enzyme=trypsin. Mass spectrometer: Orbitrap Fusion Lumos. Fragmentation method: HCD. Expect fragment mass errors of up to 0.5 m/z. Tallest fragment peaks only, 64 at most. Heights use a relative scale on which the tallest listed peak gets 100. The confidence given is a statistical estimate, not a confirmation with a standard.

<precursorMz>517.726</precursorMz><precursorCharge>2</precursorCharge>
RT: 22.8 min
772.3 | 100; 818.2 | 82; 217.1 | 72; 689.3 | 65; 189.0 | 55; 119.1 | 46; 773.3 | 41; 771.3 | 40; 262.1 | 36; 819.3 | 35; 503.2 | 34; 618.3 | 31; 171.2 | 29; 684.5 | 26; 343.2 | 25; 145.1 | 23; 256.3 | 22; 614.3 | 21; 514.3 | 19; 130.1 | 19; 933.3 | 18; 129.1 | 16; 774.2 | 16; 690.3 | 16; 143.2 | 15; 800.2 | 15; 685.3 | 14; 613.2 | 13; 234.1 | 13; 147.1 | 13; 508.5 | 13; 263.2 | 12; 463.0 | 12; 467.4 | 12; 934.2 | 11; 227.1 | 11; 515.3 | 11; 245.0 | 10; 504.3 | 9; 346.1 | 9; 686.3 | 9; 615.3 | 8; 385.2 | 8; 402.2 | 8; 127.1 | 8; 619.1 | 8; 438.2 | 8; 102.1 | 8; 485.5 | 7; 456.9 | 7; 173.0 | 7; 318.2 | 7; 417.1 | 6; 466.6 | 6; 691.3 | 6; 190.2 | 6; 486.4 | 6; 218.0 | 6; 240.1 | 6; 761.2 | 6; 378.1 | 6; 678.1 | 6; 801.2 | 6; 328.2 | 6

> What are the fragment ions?
147.1 y1, 343.2 y3, 503.2 y4, 618.3 y5, 689.3 y6, 818.2 y7, 933.3 y8, 467.4 y8^2+, 217.1 b2, 346.1 b3, 417.1 b4, 129.1 y1-H2O, 130.1 y1-NH3, 800.2 y7-H2O, 328.2 b3-H2O, 771.3 b7-H2O, 189.0 a2, 318.2 a3, 761.2 a7, 504.3 y4 isotope, 690.3 y6 isotope, 801.2 y7-H2O isotope, 819.3 y7 isotope, 934.2 y8 isotope

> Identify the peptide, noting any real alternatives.
TDEADC[Carbamidomethyl]PVK
Confidence in the match: high, 99%

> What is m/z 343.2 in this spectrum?
m/z: 343.2 | Ion: y3 | Description: the last 3 residues (PVK), charge 1+

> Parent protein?
Basement membrane-specific heparan sulfate proteoglycan core protein (A0A481BCW8), residues 357 to 365; the same sequence is also encoded elsewhere (other genes: 14).

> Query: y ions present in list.
y1, y3, y4, y5, y6, y7 and y8.